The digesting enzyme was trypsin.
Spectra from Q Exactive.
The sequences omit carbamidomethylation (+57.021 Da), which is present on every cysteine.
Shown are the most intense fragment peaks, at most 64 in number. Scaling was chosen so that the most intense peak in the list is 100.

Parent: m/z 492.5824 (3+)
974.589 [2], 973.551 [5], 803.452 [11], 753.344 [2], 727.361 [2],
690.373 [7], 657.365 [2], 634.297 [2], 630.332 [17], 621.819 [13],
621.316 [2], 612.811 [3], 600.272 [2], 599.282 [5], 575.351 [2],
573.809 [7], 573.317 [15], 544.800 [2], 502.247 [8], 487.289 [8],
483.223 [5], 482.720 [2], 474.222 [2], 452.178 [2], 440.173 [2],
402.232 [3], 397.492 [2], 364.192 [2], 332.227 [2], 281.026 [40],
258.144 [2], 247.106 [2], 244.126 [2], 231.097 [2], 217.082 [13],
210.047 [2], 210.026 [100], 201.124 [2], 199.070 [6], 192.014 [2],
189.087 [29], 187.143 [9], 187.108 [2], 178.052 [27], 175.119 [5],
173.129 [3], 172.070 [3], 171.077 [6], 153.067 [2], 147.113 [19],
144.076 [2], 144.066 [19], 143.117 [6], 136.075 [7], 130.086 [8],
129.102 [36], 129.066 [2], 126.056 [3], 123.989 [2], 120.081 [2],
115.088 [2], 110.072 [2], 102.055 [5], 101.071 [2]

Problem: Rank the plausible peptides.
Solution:
1) DTNGDGILDKDGKK [99%]

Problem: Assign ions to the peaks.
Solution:
  129.102 y1-H2O
  130.086 y1-NH3
  147.113 y1
  189.087 a2
  199.070 b2-H2O
  217.082 b2
  332.227 y3
  402.232 y7^2+
  487.289 y9^2+
  544.800 y10^2+
  573.317 y11^2+
  575.351 y5
  621.316 y12-H2O^2+
  621.819 y12-NH3^2+
  630.332 y12^2+
  690.373 y6
  803.452 y7
  973.551 y9

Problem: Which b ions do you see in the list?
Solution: b2.